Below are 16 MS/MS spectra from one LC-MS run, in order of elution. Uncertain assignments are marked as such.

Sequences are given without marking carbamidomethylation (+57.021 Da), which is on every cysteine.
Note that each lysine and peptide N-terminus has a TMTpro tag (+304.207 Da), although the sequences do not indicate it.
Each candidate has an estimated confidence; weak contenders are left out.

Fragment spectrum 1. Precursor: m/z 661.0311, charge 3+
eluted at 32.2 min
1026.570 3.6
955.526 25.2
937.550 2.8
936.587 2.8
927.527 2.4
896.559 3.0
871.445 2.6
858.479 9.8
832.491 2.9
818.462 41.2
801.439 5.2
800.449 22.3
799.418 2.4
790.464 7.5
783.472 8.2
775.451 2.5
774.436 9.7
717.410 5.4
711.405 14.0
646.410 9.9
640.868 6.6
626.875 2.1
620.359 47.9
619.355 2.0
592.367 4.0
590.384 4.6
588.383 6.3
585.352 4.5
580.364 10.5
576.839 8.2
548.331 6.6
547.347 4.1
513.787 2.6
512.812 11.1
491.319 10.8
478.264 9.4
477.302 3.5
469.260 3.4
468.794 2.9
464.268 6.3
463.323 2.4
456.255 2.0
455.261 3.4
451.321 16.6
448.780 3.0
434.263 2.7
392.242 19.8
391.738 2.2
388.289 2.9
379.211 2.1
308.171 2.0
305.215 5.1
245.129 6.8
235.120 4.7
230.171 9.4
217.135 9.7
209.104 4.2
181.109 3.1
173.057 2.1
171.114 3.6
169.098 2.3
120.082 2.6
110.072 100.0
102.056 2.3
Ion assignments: 451.32 y1+; 580.36 y2+; 711.41 y3+; 858.48 y4+; 392.24 b1+; 491.32 b2+; 620.36 b3+; 717.41 b4+; 818.46 b5+; 955.53 b6+; 478.26 b6++; 1026.57 b7+; 513.79 b7++; 800.45 b5-H2O+; 469.26 b6-H2O++; 463.32 a2+; 592.37 a3+; 790.46 a5+; 927.53 a6+; 169.10 int. AP; 181.11 int. HA-CO; 209.10 int. HA; 217.14 int. PF-CO; 245.13 int. PF; 102.06 imm(E); 110.07 imm(H); 120.08 imm(F); 305.22 whole tag
First choice: SVEPTHAPFMEK (prob. 0.99)

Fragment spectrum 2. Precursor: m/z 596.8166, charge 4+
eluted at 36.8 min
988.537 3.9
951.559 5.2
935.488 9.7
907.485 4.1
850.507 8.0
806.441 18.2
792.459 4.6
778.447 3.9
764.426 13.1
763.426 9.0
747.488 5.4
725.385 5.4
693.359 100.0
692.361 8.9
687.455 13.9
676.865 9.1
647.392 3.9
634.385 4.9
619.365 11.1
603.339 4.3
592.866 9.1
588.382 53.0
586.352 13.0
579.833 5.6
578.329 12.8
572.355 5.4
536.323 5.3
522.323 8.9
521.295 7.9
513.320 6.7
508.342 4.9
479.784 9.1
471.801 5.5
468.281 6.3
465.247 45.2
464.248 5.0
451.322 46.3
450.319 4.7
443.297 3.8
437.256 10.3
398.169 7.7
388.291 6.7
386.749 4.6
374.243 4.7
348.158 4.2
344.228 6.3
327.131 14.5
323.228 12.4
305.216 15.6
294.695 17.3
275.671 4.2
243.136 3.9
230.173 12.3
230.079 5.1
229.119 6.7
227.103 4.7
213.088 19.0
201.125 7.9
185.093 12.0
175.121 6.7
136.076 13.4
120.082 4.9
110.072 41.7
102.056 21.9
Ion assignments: 451.32 y1+; 588.38 y2+; 294.70 y2++; 687.46 y3+; 344.23 y3++; 850.51 y4+; 951.56 y5+; 676.87 y9++; 725.39 y10++; 465.25 b1+; 578.33 b2+; 693.36 b3+; 806.44 b4+; 935.49 b5+; 437.26 a1+; 778.45 a4+; 907.49 a5+; 185.09 int. PD-CO; 201.13 int. ID-CO; 213.09 int. PD; 227.10 int. EP; 229.12 int. ID; 230.08 int. DN; 243.14 int. LE; 327.13 int. PDN; 398.17 int. PDNA; 102.06 imm(E); 110.07 imm(H); 136.08 imm(Y); 305.22 whole tag
First choice: CIDLEPDNATTYVHK (prob. 0.99)

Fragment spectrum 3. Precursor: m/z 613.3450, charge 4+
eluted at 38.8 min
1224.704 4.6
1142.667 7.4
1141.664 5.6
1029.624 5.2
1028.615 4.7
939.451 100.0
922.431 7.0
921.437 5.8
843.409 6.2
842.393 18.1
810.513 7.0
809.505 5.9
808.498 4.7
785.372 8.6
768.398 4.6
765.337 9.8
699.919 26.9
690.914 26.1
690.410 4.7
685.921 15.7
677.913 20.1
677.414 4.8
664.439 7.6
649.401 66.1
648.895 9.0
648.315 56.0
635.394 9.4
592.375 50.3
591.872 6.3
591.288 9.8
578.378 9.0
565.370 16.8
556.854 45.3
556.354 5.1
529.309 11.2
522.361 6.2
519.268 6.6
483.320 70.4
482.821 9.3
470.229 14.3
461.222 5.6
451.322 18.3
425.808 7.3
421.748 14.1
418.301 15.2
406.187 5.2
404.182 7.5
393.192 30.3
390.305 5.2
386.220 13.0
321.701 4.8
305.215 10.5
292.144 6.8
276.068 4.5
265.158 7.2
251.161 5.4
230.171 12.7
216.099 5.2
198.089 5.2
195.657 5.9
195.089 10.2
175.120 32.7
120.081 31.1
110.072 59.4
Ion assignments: 175.12 y1+; 648.32 y6+; 785.37 y7+; 393.19 y7++; 842.39 y8+; 939.45 y9+; 470.23 y9++; 418.30 b1+; 425.81 b2++; 483.32 b3++; 556.85 b4++; 592.38 b5++; 649.40 b6++; 699.92 b7++; 921.44 y9-H2O+; 922.43 y9-NH3+; 461.22 y9-H2O++; 690.91 b7-H2O++; 390.31 a1+; 195.09 int. GH; 198.09 int. NT-H2O; 216.10 int. NT; 292.14 int. PGH; 406.19 int. PGHGG; 519.27 int. PGHGGI; 110.07 imm(H); 120.08 imm(F); 305.22 whole tag
First choice: IKDFANTIPGHGGIMDR (prob. 0.99)

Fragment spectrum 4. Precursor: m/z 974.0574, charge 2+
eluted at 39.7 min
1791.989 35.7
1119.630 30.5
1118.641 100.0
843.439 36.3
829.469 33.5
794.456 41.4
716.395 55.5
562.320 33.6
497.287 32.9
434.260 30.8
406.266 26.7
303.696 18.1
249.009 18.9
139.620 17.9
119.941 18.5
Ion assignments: 497.29 y4+; 794.46 y7+; 1118.64 y11+; 434.26 b1+; 562.32 b3+; 716.40 b5+; 406.27 a1+
First choice: EAGPGIPAGVPSLPQPR (prob. 0.90)

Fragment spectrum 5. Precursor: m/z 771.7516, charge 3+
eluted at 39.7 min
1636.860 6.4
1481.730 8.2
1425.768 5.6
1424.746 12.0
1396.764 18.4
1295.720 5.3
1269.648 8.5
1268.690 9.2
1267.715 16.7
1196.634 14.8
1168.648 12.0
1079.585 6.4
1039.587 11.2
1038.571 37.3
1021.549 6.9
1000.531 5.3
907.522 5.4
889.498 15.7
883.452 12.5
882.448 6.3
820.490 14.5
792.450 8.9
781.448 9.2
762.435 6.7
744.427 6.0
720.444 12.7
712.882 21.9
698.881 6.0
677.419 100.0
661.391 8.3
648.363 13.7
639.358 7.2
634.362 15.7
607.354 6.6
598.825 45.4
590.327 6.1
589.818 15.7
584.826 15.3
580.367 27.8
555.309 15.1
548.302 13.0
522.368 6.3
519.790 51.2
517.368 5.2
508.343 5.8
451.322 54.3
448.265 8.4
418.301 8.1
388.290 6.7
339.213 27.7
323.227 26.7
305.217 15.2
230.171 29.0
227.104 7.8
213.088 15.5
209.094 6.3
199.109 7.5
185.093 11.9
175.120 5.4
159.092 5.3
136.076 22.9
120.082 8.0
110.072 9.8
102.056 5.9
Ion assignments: 451.32 y1+; 580.37 y2+; 677.42 y3+; 339.21 y3++; 792.45 y4+; 889.50 y5+; 1038.57 b5+; 519.79 b5++; 555.31 b6++; 1196.63 b7+; 598.83 b7++; 1295.72 b8+; 648.36 b8++; 1424.75 b9+; 712.88 b9++; 1636.86 b11+; 1000.53 y6-H2O+; 607.35 b2-NH3+; 720.44 b3-NH3+; 1021.55 b5-NH3+; 589.82 b7-H2O++; 639.36 b8-H2O++; 1168.65 a7+; 1267.72 a8+; 1396.76 a9+; 185.09 int. PD-CO; 199.11 int. EP-CO; 209.09 int. EP-H2O; 213.09 int. PD; 227.10 int. EP; 102.06 imm(E); 136.08 imm(Y); 159.09 imm(W); 305.22 whole tag
First choice: RYLWDASVEPDPEK (prob. 0.99)

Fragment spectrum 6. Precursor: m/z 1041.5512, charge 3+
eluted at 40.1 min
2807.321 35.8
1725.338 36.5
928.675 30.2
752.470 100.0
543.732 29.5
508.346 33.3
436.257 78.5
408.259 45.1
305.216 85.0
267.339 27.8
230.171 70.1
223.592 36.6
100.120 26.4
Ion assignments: 508.35 y2+; 752.47 y4+; 436.26 b1+; 408.26 a1+; 305.22 whole tag
First choice: MPAEENLKEGVSSTCEPFGK (prob. 0.60); other (prob. 0.40)

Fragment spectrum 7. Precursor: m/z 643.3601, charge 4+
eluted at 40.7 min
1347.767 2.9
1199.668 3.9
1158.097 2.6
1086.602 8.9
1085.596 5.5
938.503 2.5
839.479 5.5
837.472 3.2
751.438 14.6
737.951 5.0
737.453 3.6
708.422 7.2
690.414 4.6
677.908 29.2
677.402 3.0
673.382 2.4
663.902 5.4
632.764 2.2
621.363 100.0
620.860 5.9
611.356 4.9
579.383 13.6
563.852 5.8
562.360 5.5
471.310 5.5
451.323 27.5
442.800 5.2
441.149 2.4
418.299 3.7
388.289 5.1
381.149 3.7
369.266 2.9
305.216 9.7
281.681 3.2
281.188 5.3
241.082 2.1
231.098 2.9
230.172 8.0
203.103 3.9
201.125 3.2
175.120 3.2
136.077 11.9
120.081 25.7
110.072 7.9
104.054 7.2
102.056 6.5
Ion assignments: 451.32 y1+; 579.38 y2+; 708.42 y3+; 837.47 y4+; 938.50 y5+; 369.27 b1++; 442.80 b2++; 471.31 b3++; 563.85 b5++; 621.36 b6++; 677.91 b7++; 751.44 b8++; 562.36 y2-NH3+; 281.68 y2-NH3++; 690.41 y3-H2O+; 203.10 int. TE-CO; 231.10 int. TE; 102.06 imm(E); 104.05 imm(M); 120.08 imm(F); 305.22 whole tag
First choice: KFGGQDIFMTEEQK (prob. 0.99)

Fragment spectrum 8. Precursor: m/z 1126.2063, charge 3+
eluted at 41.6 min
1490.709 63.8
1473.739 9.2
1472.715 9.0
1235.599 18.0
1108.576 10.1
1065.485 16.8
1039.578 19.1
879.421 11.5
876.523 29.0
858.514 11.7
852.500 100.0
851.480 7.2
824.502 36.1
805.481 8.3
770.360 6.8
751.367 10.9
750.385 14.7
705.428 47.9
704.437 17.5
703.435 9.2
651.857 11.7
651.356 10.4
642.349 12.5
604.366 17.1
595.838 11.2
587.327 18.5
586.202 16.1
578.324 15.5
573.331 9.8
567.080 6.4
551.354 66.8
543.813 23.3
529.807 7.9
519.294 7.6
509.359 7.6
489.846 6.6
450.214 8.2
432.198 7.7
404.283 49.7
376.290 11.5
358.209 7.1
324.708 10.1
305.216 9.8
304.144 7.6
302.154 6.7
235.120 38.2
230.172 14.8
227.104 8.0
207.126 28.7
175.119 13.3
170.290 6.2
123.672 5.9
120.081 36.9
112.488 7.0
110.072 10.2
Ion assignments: 175.12 y1+; 519.29 y5+; 750.39 y8+; 879.42 y9+; 1065.49 y11+; 1235.60 y13+; 1490.71 y16+; 404.28 b1+; 551.35 b2+; 705.43 b4+; 852.50 b5+; 543.81 b7++; 587.33 b8++; 651.36 b9++; 358.21 y3-NH3+; 1472.72 y16-H2O+; 578.32 b8-H2O++; 642.35 b9-H2O++; 376.29 a1+; 824.50 a5+; 207.13 int. PH-CO; 227.10 int. PE; 235.12 int. PH; 302.15 int. FPG; 450.21 int. PHSQ; 586.20 int. PEDED; 110.07 imm(H); 120.08 imm(F); 305.22 whole tag; 651.86 b9++ M+1
First choice: VFPGFPHSQPEDEDPSAGLGEEGSSGSLSR (prob. 0.90)

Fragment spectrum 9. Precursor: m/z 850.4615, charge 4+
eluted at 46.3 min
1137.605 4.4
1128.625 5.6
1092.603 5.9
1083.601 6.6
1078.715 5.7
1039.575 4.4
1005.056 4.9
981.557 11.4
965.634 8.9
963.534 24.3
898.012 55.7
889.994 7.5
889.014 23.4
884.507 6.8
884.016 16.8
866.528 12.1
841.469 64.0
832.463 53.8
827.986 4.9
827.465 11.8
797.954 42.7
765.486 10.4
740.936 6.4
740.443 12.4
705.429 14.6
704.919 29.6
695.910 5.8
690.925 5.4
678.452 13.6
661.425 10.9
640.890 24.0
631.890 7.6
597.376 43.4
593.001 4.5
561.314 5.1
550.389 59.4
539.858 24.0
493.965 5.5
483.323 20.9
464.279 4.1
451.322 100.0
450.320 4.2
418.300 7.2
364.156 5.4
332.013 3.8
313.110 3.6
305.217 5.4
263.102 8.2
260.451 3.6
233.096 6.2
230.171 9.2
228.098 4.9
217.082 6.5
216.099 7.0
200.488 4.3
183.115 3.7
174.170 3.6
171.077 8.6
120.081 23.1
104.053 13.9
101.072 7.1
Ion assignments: 451.32 y1+; 550.39 y2+; 678.45 y3+; 765.49 y4+; 866.53 y5+; 981.56 y6+; 1128.63 y7+; 418.30 b1+; 965.63 b3+; 483.32 b3++; 1078.72 b4+; 539.86 b4++; 661.43 y3-NH3+; 631.89 b6-NH3++; 695.91 b7-NH3++; 832.46 b10-NH3++; 889.01 b11-NH3++; 1005.06 b13-NH3++; 216.10 int. SQ; 217.08 int. DT; 233.10 int. MT; 263.10 int. FD; 101.07 imm(Q); 104.05 imm(M); 120.08 imm(F); 305.22 whole tag
First choice: LKDLNSQADSLMTSSAFDTSQVK (prob. 0.90)

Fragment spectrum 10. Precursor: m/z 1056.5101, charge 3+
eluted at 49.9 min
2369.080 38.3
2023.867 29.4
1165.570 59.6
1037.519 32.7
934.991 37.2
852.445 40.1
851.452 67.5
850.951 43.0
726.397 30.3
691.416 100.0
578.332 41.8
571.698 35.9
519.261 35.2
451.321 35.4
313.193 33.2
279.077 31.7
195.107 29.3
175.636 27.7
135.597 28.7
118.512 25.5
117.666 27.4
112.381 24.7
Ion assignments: 451.32 y1+; 578.33 b2+; 691.42 b3+; 851.45 b4+; 1037.52 b6+; 1165.57 b7+
First choice: CILCGEQLGMLGSACVVCEDCK (prob. 0.90)

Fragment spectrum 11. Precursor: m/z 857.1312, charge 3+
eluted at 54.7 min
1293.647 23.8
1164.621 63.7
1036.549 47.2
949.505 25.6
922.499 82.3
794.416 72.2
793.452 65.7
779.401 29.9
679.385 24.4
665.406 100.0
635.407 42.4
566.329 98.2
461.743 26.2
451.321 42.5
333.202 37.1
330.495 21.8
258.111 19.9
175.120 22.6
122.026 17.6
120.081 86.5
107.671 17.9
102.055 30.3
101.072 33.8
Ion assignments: 175.12 y1+; 779.40 y6+; 949.51 y8+; 1036.55 y9+; 566.33 b3+; 665.41 b4+; 793.45 b5+; 922.50 b6+; 1164.62 b8+; 258.11 int. QE; 101.07 imm(Q); 102.06 imm(E); 120.08 imm(F)
First choice: GFGVQELEIQQSGLLFEQSR (prob. 0.90)

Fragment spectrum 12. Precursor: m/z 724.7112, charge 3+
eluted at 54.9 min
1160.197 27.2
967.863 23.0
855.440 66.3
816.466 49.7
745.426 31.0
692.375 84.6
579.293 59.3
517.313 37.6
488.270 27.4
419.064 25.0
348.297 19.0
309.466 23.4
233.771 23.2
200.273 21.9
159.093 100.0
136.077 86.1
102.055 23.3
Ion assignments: 517.31 y4+; 745.43 y6+; 816.47 y7+; 579.29 b2+; 692.38 b3+; 855.44 b4+; 136.08 imm(Y); 159.09 imm(W)
First choice: NCLYWSDLALDTIQR (prob. 0.90)

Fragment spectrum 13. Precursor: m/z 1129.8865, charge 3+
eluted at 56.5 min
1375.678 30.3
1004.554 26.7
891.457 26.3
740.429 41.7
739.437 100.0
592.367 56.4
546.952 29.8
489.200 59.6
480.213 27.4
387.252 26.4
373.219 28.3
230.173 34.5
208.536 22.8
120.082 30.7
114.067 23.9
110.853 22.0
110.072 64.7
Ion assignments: 373.22 y3+; 891.46 y9+; 1004.55 y10+; 1375.68 y14+; 592.37 b3+; 739.44 b4+; 489.20 int. PFED; 110.07 imm(H); 120.08 imm(F)
First choice: SSLFPFEDAFLDDSHGDQALSSGLSSPTR (prob. 0.60); other (prob. 0.40)

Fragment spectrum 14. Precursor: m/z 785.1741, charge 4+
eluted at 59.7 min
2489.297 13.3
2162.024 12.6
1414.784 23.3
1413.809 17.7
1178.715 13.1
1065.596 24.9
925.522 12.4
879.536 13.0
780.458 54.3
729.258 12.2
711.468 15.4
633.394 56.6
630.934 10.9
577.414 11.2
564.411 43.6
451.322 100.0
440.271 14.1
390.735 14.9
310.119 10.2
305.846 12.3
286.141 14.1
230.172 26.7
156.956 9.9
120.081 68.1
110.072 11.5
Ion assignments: 451.32 y1+; 564.41 y2+; 711.47 y3+; 633.39 b3+; 780.46 b4+; 879.54 b5+; 1065.60 b7+; 286.14 int. VEG; 120.08 imm(F)
First choice: SQLFVEGLVQGNVTSTESMDFLK (prob. 0.90)

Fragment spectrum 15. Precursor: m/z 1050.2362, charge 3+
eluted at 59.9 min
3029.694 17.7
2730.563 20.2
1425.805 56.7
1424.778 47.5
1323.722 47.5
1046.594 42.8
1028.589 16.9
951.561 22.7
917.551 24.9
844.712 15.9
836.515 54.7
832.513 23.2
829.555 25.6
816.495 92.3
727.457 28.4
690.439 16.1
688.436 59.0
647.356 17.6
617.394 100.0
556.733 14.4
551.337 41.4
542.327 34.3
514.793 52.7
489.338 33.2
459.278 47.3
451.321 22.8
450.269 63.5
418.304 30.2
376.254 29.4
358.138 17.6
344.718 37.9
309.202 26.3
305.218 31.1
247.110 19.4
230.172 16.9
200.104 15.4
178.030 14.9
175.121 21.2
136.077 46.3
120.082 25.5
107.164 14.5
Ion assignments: 175.12 y1+; 836.52 y7+; 1323.72 y12+; 1424.78 y13+; 376.25 b1+; 489.34 b2+; 617.39 b3+; 688.44 b4+; 816.50 b5+; 917.55 b6+; 1046.59 b7+; 200.10 int. QA; 136.08 imm(Y); 305.22 whole tag
First choice: AIQAQTEYTVMAITGMAIDNHLLALR (prob. 0.90)

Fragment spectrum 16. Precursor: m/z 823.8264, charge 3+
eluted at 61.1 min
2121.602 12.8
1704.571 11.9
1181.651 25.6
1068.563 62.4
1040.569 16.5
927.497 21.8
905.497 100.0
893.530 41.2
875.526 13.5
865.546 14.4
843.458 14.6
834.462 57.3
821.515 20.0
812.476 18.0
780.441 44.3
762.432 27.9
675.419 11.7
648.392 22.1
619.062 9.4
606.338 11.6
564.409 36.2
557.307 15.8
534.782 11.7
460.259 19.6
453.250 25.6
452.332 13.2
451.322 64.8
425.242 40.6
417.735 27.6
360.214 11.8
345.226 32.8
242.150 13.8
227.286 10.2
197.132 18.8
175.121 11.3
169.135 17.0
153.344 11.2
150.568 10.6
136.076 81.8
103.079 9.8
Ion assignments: 451.32 y1+; 564.41 y2+; 821.52 y4+; 648.39 b3+; 834.46 b5+; 905.50 b6+; 1068.56 b7+; 1181.65 b8+; 1040.57 a7+; 242.15 int. LQ; 136.08 imm(Y)
First choice: LTEADAYLQILIEQLK (prob. 0.99)

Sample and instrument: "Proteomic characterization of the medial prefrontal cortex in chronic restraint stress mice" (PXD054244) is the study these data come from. Sample origin: Mus musculus. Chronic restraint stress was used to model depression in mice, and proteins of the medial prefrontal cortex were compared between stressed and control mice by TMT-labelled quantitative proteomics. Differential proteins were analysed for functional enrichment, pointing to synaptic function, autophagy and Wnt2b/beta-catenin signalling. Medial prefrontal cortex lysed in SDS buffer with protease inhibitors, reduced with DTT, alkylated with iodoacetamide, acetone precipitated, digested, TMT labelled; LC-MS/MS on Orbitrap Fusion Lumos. Sample details: material: medial prefrontal cortex. Proteins were subjected to digestion with trypsin. The peptides were measured on Orbitrap Fusion Lumos.